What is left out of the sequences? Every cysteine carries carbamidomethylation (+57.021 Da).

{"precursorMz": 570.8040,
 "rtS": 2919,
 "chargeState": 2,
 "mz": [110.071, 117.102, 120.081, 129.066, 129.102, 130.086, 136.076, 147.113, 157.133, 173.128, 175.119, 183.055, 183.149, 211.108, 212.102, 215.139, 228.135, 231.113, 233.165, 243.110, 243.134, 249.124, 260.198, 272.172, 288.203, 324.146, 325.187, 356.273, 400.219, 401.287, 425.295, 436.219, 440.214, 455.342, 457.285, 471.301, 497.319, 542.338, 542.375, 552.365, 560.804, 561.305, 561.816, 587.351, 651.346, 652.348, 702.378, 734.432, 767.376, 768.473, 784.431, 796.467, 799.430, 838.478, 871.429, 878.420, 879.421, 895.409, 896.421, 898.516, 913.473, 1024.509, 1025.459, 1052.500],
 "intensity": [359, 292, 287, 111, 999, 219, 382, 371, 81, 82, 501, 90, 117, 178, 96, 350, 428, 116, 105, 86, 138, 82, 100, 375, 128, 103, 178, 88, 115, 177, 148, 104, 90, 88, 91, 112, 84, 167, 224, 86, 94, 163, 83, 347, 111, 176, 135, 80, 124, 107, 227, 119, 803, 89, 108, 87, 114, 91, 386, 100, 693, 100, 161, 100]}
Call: VQNPDADIIR (firm, 99%)
PTMs: none | Elemental formula: C48H81N15O17 | Mass error: -0.0 ppm | Explained intensity: 29% | Backbone bonds with an ion: 7 of 9 | Precursor neutral mass: 1139.593 Da | Order taken from the database: V1-Q2, A6-D7
What each peak is: y1 = 175.119 | y2 = 288.203 | y3 = 401.287 | y5 = 587.351 | y6 = 702.378 | y7 = 799.430 | y7²⁺ = 400.219 | y8 = 913.473 | b2 = 228.135 | y9-NH3 = 1024.509 | b2-NH3 = 211.108

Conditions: Protease for the digest: trypsin. How were the spectra acquired? On Orbitrap Exploris 480, using HCD.